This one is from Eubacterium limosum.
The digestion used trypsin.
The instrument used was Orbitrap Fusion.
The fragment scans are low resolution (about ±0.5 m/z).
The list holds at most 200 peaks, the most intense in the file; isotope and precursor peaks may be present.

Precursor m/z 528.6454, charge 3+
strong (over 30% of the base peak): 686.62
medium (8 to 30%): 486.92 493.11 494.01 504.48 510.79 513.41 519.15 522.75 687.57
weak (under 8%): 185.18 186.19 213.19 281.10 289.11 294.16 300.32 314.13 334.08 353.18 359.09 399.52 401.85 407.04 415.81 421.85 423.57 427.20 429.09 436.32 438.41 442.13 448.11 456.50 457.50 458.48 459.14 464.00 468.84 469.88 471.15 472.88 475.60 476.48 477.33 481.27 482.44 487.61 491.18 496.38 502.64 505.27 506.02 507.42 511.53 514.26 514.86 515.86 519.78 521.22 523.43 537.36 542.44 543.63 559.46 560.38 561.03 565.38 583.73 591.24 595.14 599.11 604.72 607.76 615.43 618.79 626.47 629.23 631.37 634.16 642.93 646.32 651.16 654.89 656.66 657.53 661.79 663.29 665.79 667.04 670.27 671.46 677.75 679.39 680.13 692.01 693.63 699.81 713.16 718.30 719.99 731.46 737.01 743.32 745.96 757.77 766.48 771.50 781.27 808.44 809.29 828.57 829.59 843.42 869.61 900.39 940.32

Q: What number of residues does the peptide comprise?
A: 15 residues in total.

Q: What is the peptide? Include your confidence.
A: VISAQLGLSRPTVSR
Probability: 0.99

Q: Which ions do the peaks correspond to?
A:
a2 185.18
b2 213.19
y8++ 458.48
y9++ 486.92
b10-H2O++ 504.48
b10++ 513.41
precursor-H2O+++ 522.75
y5 559.46
y12++ 642.93
y13++ 686.62

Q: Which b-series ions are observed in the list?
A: b2 and b10.

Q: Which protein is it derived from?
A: Transcriptional regulator (B2M23_04030, A0AAC9QS59), residues 27 to 41; number of other genes with the same peptide: 1.

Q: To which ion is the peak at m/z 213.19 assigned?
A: The peak at m/z 213.19 is b2: the first 2 residues (VI), charge 1+.

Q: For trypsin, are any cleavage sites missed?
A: Count: 0.